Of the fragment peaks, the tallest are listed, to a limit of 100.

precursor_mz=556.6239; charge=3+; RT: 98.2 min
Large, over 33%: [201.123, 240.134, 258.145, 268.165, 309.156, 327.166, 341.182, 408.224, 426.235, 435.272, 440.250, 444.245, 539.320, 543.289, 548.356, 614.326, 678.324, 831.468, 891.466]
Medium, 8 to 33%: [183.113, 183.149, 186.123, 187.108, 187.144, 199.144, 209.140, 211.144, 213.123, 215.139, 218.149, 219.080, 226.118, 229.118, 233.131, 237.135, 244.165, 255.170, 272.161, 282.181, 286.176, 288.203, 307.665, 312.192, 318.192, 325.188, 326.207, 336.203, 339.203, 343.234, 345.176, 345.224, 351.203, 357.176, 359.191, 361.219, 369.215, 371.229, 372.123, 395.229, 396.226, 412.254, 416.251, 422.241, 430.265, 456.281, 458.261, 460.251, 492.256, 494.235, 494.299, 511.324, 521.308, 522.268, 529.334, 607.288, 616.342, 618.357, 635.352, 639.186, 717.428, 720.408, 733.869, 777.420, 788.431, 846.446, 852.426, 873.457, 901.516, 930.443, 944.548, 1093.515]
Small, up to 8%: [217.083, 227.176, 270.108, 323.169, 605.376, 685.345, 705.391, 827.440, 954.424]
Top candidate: HVVVIGDGNVAM[Oxidation]DVAR
Probability correct: 0.80
Could also be: HVVVIGDGNVSMDVAR, probability 0.20
Peaks accounted for under the best match:
ion	m/z
y3	345.224
y4	460.251
y5	607.288
y6	678.324
b2	237.135
b3	336.203
b4	435.272
b5	548.356
b6	605.376
b7	720.408
b8	777.420
b9	891.466
y5-CH4SO	543.289
y6-CH4SO	614.326
y8-CH4SO	827.440
y9-H2O	930.443
b3-H2O	318.192
b9-H2O	873.457
a2	209.140

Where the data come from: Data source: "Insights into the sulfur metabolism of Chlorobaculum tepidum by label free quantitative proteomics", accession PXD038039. In terms of species, the sample is from Chlorobaculum tepidum TLS. Experimental condition: material: whole cell lysate; time: 40 hours post incubation. Digested with trypsin. MS2 fragmentation method: HCD.